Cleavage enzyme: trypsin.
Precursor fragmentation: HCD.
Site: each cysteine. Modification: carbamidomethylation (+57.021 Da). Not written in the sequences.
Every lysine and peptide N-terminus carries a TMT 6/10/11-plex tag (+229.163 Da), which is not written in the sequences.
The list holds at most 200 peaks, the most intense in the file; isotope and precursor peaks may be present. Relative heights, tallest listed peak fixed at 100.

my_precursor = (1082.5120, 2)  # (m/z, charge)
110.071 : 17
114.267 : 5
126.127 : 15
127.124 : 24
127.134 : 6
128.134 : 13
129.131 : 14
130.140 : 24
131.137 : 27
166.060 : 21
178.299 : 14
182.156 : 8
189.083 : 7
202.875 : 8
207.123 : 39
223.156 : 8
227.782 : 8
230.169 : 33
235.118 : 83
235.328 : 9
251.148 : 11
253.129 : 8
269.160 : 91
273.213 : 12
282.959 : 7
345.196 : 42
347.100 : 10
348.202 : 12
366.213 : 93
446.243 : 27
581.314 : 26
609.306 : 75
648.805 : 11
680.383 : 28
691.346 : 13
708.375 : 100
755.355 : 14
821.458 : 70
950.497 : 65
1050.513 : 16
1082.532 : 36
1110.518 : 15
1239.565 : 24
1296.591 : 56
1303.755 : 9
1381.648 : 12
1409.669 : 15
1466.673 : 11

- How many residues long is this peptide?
  Number of residues: 17.

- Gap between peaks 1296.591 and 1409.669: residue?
  The residue mass of leucine or isoleucine (L/I) is 113.084, which matches the gap of 113.078.

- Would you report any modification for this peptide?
  Yes, the peptide carries oxidation on M12.

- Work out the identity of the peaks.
  269.160	y2 +HL
366.213	y3 +P
755.355	y7
345.196	b1 +D
446.243	b2 +T
609.306	b3 +Y
708.375	b4 +V
821.458	b5 +I
950.497	b6 +E
1110.518	b7 +C
1239.565	b8 +E
1296.591	b9 +G
1409.669	b10 +I
251.148	y2-H2O
348.202	y3-H2O
691.346	y7-CH4SO
581.314	a3
680.383	a4
1082.532	a7
1050.513	prec-CH4SO^2
207.123	int. PH-CO
235.118	int. PH
347.100	int. CEG
110.071	immonium H
230.169	cleaved tag
126.127	reporter ion
127.124	reporter ion
127.134	reporter ion
128.134	reporter ion
129.131	reporter ion
130.140	reporter ion
131.137	reporter ion

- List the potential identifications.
  #1 DTYVIECEGIGM[+15.9949]ANPHL [0.99]

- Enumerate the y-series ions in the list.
  y2, y3 and y7.

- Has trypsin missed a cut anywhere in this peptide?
  The peptide contains none.